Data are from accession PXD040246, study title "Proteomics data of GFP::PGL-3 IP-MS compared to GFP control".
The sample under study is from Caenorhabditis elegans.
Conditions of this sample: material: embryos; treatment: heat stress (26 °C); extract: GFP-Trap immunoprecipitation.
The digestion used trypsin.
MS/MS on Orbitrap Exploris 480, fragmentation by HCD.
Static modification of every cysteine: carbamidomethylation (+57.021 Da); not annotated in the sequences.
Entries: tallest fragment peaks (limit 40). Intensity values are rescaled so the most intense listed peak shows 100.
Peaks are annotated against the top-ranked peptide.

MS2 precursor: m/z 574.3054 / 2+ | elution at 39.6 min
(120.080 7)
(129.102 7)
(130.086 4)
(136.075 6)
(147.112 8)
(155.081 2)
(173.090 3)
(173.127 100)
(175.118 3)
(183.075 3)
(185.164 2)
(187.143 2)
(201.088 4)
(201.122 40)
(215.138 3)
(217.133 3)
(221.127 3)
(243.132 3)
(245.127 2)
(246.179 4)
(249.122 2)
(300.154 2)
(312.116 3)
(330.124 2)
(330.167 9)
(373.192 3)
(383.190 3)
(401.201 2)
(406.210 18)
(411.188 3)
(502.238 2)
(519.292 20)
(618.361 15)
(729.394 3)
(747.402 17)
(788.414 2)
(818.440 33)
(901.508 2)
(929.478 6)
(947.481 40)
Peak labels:
y1: 147.11
y2: 246.18
y3: 406.21
y4: 519.29
y5: 618.36
y6: 747.40
y7: 818.44
y8: 947.48
b2: 201.12
b3: 330.17
b4: 401.20
y1-18: 129.10
y1-17: 130.09
y6-18: 729.39
y8-18: 929.48
b4-18: 383.19
a2: 173.13
internal-EA-28: 173.09
internal-EA-18: 183.08
internal-EA: 201.09
internal-LE-28: 215.14
internal-LE: 243.13
internal-AEV: 300.15
Peptide call: SLEAEVLCVK (0.99)
Elemental formula: C49H86N12O17S
Explained intensity: 87%
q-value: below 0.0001
Source protein: WDHD1/CFT4 second beta-propeller domain-containing protein (ctf-4, Q19520)
Species: Caenorhabditis elegans
Observed mass: 1146.596 Da
Residues the ladder does not order: S1-L2